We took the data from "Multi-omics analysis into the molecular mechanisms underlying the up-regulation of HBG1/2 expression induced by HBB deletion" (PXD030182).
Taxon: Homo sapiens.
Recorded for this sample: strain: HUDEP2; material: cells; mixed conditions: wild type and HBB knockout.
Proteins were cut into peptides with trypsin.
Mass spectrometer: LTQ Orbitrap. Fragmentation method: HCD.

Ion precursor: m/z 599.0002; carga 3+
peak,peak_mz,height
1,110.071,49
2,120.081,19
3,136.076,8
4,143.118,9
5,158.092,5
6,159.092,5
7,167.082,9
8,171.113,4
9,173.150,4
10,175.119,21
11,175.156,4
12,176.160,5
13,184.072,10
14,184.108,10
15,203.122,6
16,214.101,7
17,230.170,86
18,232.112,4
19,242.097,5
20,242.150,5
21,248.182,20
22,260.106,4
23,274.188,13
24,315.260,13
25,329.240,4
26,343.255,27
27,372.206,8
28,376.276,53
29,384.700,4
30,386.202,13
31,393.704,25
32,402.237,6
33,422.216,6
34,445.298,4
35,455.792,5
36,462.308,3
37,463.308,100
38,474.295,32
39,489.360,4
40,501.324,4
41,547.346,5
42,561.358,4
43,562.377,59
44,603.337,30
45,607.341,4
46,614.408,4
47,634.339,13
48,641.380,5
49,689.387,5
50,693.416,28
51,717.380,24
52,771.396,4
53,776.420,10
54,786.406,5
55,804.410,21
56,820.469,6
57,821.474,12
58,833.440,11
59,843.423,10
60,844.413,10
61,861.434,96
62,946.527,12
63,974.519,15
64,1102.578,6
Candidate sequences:
#1 [+229.1629]-IMENSGIQMVSK[+229.1629] [confident, 99%]
Modifications: a TMT 6/10/11-plex tag on the N-terminus and a TMT 6/10/11-plex tag on K12
Error: +0.1 ppm
Cleavages seen: 11 of 11
Protein match: ATPase family AAA domain-containing protein 5 (ATAD5, Q96QE3)
Precursor neutral mass: 1793.979 Da
What each peak is: 376.276: y1 +K[+229.1629] | 463.308: y2 +S | 562.377: y3 +V | 693.416: y4 +M | 821.474: y5 +Q | 343.255: b1 +[+229.1629]-I | 474.295: b2 +M | 603.337: b3 +E | 717.380: b4 +N | 804.410: b5 +S | 861.434: b6 +G | 974.519: b7 +I | 1102.578: b8 +Q | 445.298: y2-H2O | 402.237: y5-H2O^2 | 786.406: b5-H2O | 843.423: b6-H2O | 844.413: b6-NH3 | 315.260: a1 | 689.387: a4 | 776.420: a5 | 833.440: a6 | 946.527: a7 | 143.118: internal-GI-CO | 171.113: internal-GI | 232.112: internal-QM-CO | 242.150: internal-IQ | 260.106: internal-QM | 386.202: internal-SGIQ | 230.170: whole tag